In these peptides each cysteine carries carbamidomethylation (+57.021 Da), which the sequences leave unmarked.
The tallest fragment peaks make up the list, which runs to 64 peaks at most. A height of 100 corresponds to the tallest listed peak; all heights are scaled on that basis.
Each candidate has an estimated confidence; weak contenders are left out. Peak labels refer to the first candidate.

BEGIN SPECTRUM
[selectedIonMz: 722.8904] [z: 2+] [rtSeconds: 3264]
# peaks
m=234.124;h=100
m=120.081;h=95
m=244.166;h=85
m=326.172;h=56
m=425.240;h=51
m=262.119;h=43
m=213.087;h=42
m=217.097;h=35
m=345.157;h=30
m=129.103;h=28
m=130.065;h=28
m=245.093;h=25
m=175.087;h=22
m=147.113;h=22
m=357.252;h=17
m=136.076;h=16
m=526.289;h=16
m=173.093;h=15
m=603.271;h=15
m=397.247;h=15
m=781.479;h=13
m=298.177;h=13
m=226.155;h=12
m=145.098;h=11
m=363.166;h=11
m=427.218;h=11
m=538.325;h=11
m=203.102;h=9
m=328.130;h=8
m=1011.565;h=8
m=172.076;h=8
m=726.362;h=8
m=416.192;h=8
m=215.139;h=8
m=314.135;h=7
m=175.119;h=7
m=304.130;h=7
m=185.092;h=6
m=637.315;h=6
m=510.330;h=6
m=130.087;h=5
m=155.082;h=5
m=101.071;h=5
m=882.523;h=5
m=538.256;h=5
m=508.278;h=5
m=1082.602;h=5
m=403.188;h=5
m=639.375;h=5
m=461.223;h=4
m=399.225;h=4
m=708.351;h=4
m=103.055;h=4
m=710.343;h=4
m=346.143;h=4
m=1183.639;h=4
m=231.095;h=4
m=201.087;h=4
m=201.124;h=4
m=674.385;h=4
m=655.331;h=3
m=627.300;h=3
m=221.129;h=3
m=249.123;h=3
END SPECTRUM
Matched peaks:
y1 147.11
y2 244.17
y3 357.25
y7 781.48
y8 882.52
y9 1011.57
y10 1082.60
y11 1183.64
b2 262.12
b3 363.17
y1-H2O 129.10
y1-NH3 130.09
y2-H2O 226.16
b2-NH3 245.09
b3-H2O 345.16
b3-NH3 346.14
b4-H2O 416.19
a2 234.12
internal-TA-CO 145.10
internal-TA-H2O 155.08
internal-TA 173.09
internal-PD-CO 185.09
internal-AE 201.09
internal-ET-CO 203.10
internal-PD 213.09
internal-FT-CO 221.13
internal-ET 231.10
internal-FT 249.12
internal-TPD 314.14
internal-PDI 326.17
internal-PDIV 425.24
internal-TPDI 427.22
internal-PDIVI 538.33
imm F 120.08
ID: NFTAETPDIVIPK (99%)
PTMs: none
Chemical formula: C66H105N15O21
Theoretical neutral mass: 1443.7609 Da
Intensity explained: 73%
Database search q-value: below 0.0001
Precursor neutral mass: 1443.766 Da

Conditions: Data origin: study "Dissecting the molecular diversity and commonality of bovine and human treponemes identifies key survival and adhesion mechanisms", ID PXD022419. Digestion: trypsin. Run on Q Exactive.